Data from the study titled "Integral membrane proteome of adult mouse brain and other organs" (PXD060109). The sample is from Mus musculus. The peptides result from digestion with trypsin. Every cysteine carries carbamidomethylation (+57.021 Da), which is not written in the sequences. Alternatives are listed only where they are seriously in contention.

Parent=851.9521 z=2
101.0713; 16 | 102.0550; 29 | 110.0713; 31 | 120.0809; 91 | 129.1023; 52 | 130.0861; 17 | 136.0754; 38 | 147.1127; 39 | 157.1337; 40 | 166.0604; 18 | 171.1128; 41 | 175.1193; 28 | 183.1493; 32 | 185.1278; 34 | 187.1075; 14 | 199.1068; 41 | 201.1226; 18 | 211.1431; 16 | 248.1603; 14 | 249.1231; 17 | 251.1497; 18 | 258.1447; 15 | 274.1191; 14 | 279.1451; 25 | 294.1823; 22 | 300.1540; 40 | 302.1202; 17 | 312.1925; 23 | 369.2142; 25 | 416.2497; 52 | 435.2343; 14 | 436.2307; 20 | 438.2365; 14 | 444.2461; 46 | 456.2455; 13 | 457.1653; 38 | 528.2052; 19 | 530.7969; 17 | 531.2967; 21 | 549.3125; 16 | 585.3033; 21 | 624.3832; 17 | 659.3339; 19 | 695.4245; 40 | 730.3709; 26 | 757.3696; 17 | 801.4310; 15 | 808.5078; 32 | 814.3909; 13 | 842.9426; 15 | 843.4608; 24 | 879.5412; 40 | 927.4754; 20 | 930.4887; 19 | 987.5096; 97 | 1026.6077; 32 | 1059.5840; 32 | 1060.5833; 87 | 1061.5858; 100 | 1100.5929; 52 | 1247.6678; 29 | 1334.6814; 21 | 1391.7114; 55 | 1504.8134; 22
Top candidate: TPIGSFLGSLAS[Formyl]QPATK, probability 0.80 or TPIGSFLGSLASQPAT[Formyl]K, probability 0.05
These differ only in where the modification sits.
From protein: Acetyl-CoA acetyltransferase, mitochondrial (Acat1, Q8QZT1)
Protein positions: 47-63
Observed mass: 1701.890 Da
Peak assignments, assuming the first: y10 = 987.5096 | imm(F) = 120.0809 | y14 = 1391.7114 | y4 = 416.2497 | y11 = 1100.5929 | y1-H2O = 129.1023 | a2 = 171.1128 | b2 = 199.1068 | internal-LA-CO = 157.1337 | internal-LAS[Formyl] = 300.1540 | y1 = 147.1127 | internal-LA = 185.1278 | internal-PI-CO = 183.1493 | y12 = 1247.6678 | y7 = 730.3709 | b4 = 369.2142 | y8 = 843.4608 | b3 = 312.1925 | y15 = 1504.8134 | b3-H2O = 294.1823 | b6-H2O = 585.3033 | y13 = 1334.6814 | y9 = 930.4887 | y6 = 659.3339 | internal-SL = 201.1226 | y1-NH3 = 130.0861 | imm(Q) = 101.0713 | internal-PI = 211.1431 | y16 2+ = 801.4310 | prec-H2O 2+ = 842.9426 | internal-IGS = 258.1447 | b5-H2O = 438.2365 | y2 = 248.1603 | b5 = 456.2455